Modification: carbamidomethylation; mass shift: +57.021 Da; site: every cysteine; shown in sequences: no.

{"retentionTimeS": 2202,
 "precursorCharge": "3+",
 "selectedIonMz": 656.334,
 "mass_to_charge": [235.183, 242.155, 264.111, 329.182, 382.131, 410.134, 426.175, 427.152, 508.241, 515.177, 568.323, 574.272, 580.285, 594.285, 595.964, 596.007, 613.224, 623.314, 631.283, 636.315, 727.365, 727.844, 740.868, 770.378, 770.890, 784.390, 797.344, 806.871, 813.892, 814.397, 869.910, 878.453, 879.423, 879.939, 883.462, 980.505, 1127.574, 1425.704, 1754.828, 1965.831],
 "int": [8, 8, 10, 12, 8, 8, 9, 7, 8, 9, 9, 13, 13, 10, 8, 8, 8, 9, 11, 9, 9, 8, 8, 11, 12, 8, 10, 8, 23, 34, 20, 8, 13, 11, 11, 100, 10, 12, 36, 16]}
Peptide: VIKSNNPSFPVGCHVVGR
Match confidence: fairly confident, 90%
Modifications: only the fixed ones; Theoretical neutral mass: 1966.0207 Da; Share of listed intensity explained: 39%; Cleavages seen: 8 of 17; Neutral mass: 1965.980 Da
Ions assigned:
980.505: y9
814.397: y15 2+ isotope
813.892: y15 2+
1425.704: y13
883.462: y8
770.378: y14 2+
1127.574: y10
727.365: y6
784.390: y7

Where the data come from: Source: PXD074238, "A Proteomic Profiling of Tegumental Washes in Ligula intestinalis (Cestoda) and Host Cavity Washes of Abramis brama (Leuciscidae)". The study characterises the host–parasite interface between Ligula intestinalis plerocercoids and their fish host, the common bream. Proteomes of tegumental washes from the parasite surface and of body cavity washes from infected and uninfected bream were compared, with each sample run in duplicate. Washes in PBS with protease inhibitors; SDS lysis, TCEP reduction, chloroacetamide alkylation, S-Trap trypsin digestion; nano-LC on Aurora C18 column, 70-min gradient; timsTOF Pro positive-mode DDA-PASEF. Protein cleavage by trypsin. Instrument used: timsTOF Pro.